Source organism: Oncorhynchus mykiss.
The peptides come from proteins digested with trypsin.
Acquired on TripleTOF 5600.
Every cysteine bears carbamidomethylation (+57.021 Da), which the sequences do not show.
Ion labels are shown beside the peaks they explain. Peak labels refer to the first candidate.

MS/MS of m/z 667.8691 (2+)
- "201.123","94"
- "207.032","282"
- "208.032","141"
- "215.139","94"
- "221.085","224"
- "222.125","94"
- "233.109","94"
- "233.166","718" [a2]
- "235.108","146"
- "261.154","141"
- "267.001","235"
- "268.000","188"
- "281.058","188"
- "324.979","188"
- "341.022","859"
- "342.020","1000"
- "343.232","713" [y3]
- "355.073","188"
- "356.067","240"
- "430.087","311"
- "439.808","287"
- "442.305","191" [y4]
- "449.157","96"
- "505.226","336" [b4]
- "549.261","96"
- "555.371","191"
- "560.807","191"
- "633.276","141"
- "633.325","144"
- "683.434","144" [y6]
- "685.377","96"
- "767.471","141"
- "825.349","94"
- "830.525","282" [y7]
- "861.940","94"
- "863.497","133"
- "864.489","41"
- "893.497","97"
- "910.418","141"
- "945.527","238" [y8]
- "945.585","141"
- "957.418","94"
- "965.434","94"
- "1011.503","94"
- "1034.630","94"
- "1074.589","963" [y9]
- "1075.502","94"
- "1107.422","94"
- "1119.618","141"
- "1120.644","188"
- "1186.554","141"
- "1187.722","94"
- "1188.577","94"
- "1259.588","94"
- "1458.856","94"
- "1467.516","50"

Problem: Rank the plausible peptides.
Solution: FIEDFLQVPVK (0.99)